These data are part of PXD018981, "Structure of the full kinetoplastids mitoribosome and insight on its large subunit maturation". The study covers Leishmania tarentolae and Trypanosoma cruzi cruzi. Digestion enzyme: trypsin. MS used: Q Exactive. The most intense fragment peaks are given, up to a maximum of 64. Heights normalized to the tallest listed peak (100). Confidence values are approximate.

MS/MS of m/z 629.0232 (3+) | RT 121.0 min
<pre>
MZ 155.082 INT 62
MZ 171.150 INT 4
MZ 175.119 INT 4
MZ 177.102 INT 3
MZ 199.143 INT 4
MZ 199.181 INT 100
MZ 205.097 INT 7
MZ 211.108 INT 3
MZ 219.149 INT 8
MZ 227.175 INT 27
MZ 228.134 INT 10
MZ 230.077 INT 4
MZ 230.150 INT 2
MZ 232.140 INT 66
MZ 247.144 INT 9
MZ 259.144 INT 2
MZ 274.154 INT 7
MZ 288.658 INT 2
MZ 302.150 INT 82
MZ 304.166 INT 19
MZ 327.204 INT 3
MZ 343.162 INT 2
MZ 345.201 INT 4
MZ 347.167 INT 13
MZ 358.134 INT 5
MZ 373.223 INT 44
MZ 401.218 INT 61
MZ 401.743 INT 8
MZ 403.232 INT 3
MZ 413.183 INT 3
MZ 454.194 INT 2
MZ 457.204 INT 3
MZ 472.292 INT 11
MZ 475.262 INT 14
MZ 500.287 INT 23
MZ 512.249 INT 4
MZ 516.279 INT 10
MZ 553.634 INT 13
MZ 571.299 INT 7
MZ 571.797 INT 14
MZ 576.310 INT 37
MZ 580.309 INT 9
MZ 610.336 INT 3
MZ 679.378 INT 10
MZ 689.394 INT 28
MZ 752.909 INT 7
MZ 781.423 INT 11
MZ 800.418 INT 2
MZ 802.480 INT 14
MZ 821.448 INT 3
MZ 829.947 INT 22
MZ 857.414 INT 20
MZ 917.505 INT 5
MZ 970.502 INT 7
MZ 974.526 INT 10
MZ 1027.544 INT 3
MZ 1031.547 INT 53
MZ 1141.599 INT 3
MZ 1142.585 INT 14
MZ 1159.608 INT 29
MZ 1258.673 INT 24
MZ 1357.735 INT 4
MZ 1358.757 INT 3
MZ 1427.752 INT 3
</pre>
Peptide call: IIPGFVVQGGDILTKDGR
Probability: 99%
Modified residues: none
Chemical formula: C85H141N23O25
Calculated mass: 1884.0469 Da
Mass error: +0.5 ppm
Backbone bonds with an ion: 16 of 17
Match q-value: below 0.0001
Protein: Peptidyl-prolyl cis-trans isomerase (LtaPh_2214200, A0A640KGD5)
Observed mass: 1884.048 Da
Fragment matches: 199.181 is a2, 302.150 is internal PGF, 232.140 is y2, 155.082 is internal PG, 401.218 is internal PGFV, 1031.547 is y10, 576.310 is y5, 1159.608 is y11, 689.394 is y6, 227.175 is b2, 1258.673 is y12, 500.287 is internal PGFVV, 829.947 is y16++, 304.166 is internal GFV, 475.262 is y4, 1142.585 is y11-NH3, 571.797 is y11-NH3++, 802.480 is y7, 553.634 is y16+++, 347.167 is y3, 781.423 is y15++, 679.378 is y13++, 516.279 is y10++, 228.134 is internal VQ, 974.526 is y9, 580.309 is y11++, 247.144 is internal FV, 219.149 is internal FV-CO, 401.743 is y7++, 571.299 is y11-H2O++, 205.097 is internal GF, 752.909 is y14++, 358.134 is internal QGGD, 917.505 is y8, 171.150 is internal VV-CO, 1357.735 is y13, 199.143 is internal VV, 175.119 is y1, 230.077 is internal GGD, 345.201 is y6++, 177.102 is internal GF-CO, 403.232 is internal GFVV, 1141.599 is y11-H2O, 327.204 is internal VVQ, 230.150 is internal TK, 288.658 is y5++, 343.162 is internal GGDI